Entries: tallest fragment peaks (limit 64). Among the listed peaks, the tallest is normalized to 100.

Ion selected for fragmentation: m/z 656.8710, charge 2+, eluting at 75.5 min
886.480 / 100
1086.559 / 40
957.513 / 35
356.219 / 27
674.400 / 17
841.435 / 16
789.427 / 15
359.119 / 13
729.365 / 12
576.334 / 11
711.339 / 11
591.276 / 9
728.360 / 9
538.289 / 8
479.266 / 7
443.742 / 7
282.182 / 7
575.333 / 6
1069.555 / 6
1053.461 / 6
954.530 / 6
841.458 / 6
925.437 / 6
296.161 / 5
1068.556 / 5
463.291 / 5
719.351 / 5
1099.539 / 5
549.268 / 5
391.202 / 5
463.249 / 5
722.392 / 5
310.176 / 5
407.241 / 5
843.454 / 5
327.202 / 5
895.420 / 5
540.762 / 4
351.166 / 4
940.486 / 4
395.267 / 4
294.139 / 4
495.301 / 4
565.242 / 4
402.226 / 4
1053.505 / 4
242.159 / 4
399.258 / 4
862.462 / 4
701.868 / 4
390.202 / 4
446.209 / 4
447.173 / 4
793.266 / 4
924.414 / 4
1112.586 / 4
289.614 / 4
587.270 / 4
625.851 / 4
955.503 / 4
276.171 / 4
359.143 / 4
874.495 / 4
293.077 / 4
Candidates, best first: {"LLEAPDVLC[+71.0371]LR": 0.99}
Formula: C58H101N15O17S | Monoisotopic mass: 1311.7221 Da | Cleavages seen: 6 of 10 | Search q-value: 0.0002 | Protein: Ribosomal protein S6 kinase delta-1 (RPS6KC1, Q96S38) | Location: 725-735
Marked peaks:
y4: 575.333
y5: 674.400
y6: 789.427
y7: 886.480
y7 2+: 443.742
y8: 957.513
y8 2+: 479.266
y9: 1086.559
b3: 356.219
y8-NH3: 940.486
y9-H2O: 1068.556
y9-H2O iso1: 1069.555

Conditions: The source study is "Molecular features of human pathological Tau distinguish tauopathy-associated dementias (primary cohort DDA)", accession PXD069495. The sample was obtained from Homo sapiens. Conditions of this sample: material: cerebral cortex; clinical group: chronic traumatic encephalopathy; extract: sarkosyl-insoluble fraction. The digesting enzyme was trypsin. Instrument | timsTOF Pro.